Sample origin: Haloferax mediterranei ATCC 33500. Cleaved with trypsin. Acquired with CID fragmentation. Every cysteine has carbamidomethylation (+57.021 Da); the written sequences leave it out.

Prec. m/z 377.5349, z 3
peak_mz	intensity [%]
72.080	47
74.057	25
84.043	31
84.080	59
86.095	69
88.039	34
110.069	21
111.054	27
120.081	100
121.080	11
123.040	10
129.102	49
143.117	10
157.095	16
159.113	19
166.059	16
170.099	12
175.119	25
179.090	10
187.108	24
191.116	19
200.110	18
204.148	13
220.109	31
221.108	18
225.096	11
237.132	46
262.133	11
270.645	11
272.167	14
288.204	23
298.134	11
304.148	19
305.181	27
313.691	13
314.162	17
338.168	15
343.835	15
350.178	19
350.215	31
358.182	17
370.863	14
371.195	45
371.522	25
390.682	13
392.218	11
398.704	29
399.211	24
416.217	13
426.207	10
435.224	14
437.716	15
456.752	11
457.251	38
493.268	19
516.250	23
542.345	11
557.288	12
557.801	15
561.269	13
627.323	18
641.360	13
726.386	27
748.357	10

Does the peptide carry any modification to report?
The answer is no.

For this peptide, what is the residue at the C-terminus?
Residue: arginine (R).

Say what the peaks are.
72.080: imm(V) | 86.095: imm(L/I) | 88.039: imm(D) | 110.069: imm(H) | 120.081: imm(F) | 175.119: y1 | 191.116: a2 | 262.133: y4-NH3 2+ | 270.645: y4 2+ | 288.204: y2 | 314.162: y5 2+ | 456.752: y8 2+ | 627.323: y5 | 726.386: y6

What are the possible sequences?
FASVVSHDLR
Reliability: confident

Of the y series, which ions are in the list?
y1, y2, y4, y5, y6 and y8.

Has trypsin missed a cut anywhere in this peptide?
No missed cleavages.

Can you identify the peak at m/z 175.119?
m/z 175.119 corresponds to y1, i.e. the last residue (R), charge 1+.